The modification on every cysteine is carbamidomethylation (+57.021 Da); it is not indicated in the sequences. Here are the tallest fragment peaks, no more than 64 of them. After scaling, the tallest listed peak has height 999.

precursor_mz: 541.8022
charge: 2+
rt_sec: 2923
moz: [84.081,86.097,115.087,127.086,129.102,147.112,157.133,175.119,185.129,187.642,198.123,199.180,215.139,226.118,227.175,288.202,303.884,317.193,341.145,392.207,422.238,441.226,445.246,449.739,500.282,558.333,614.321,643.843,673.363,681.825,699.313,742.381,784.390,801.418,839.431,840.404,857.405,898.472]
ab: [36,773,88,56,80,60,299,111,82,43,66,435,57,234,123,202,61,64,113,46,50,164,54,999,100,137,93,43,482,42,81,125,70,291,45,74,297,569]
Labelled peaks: 175.119: y(1) +R, 317.193: y(3) +AA, 445.246: y(4) +Q, 558.333: y(5) +L, 673.363: y(6) +D, 801.418: y(7) +Q, 898.472: y(8) +P, 449.739: y(8)++, 185.129: b(2) +AL, 784.390: y(7)-NH3, 392.207: y(7)-H2O++, 441.226: y(8)-NH3++, 157.133: a(2), 198.123: int. PQ-CO, 226.118: int. PQ, 341.145: int. PQD, 86.097: immonium L/I
Best hit: ALPQDLQAAR
Match probability: 99%
Could also be: none close
Mods: none | Precursor error: +1.7 ppm | Matched intensity: 68% | Bond coverage: 7 of 9 | Peptide ends: one end was not made by the enzyme | Order taken from the database: A1-L2

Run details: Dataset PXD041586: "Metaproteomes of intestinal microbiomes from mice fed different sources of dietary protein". Sample details: strain: C57BL/6J; material: feces; treatment: 20% casein protein diet. Proteolytic enzyme: trypsin. MS instrument: Q Exactive HF | fragmentation: HCD.